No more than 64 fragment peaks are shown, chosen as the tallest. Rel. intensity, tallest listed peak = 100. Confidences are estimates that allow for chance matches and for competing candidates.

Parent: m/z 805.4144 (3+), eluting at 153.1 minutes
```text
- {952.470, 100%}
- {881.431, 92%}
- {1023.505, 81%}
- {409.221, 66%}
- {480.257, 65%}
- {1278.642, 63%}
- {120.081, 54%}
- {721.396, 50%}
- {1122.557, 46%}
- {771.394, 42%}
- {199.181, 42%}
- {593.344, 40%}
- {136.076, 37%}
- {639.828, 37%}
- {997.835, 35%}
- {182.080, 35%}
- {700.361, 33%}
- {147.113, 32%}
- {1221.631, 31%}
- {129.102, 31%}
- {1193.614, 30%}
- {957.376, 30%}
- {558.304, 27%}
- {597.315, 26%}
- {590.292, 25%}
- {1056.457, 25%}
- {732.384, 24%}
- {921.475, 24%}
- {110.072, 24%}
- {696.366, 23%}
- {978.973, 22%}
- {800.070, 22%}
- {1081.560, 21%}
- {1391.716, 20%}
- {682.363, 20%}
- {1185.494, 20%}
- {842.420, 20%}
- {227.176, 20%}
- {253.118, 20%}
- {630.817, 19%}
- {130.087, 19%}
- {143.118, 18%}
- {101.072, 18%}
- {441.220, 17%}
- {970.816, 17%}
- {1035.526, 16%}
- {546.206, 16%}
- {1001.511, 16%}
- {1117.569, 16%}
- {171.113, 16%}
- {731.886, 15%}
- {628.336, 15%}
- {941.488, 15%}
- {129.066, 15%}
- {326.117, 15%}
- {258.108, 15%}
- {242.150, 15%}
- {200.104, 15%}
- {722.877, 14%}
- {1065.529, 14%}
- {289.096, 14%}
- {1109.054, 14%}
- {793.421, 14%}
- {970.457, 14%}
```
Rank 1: AGESVLVHGASGGVGLAAC[Carbamidomethyl]QIARAY
Posterior probability: 99%
Modifications: carbamidomethylation on C19
Theoretical neutral mass: 2413.2172 Da
Mass error: +1.7 ppm
Matched intensity: 63%
Bonds covered: 17 of 24
Observed mass: 2413.221 Da
Residues the ladder does not order: A1-G2, S4-H8, G9-A10, S11-G12
Fragment matches:
101.072 → a2
110.072 → Imm-H
129.066 → b2
136.076 → Imm-Y
143.118 → int GL-CO
171.113 → int GL
182.080 → y1
242.150 → int QI
253.118 → y2
258.108 → b3
289.096 → int C[Carbamidomethyl]Q
409.221 → y3
441.220 → y7^2
480.257 → y4
593.344 → y5
597.315 → y11^2
630.817 → b15-H2O^2
639.828 → b15^2
696.366 → b16^2
721.396 → y6
722.877 → b17-H2O^2
731.886 → b17^2
732.384 → b17^2+i
793.421 → b8
881.431 → y7
921.475 → b10
952.470 → y8
1023.505 → y9
1065.529 → b12
1081.560 → b23^2
1122.557 → b13
1193.614 → y11
1221.631 → b14
1278.642 → b15
1391.716 → b16

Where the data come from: Source species: Homo sapiens. Conditions of this sample: method: Q Exactive, LC-MS/MS. Fragmented by HCD.